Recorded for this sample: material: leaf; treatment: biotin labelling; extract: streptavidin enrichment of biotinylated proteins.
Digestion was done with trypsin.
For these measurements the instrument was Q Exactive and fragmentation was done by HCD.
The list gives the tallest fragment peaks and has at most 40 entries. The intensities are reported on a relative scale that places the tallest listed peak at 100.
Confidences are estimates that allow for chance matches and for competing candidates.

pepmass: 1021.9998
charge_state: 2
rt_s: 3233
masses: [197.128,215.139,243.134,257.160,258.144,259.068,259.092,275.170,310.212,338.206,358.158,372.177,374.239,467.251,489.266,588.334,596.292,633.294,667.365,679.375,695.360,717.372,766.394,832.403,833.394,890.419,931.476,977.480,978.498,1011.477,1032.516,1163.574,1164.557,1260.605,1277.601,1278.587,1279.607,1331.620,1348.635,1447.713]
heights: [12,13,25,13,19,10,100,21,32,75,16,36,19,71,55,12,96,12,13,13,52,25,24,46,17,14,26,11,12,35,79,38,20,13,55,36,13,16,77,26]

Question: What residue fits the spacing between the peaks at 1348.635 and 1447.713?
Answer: Observed 99.078, residue mass 99.068, matched to valine (V).

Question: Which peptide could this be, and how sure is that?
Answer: (-17.03)-QLIEEVANMTVDEVDVQK
P(correct): 99%
Lower-ranked matches: nothing close

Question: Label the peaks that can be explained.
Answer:
275.170	y2
374.239	y3
489.266	y4
588.334	y5
717.372	y6
832.403	y7
931.476	y8
1032.516	y9
1277.601	y11
1348.635	y12
1447.713	y13
338.206	b3
467.251	b4
596.292	b5
695.360	b6
766.394	b7
1011.477	b9
257.160	y2-18
258.144	y2-17
1331.620	y12-17
197.128	a2
310.212	a3
667.365	a6
215.139	internal-IE-28
243.134	internal-IE
259.092	internal-EE
358.158	internal-EEV
372.177	internal-IEE

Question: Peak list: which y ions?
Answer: y2, y3, y4, y5, y6, y7, y8, y9, y11, y12 and y13.

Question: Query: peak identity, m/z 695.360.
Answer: mz=695.360; ion=b6; description=the first 6 residues (QLIEEV), charge 1+

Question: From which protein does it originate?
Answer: Translocase of chloroplast 159, chloroplastic isoform X1 (LOC104230719, A0A1U7WTH0, Nicotiana sylvestris), residues 467 to 484 (not unique: other genes encoding it, 2).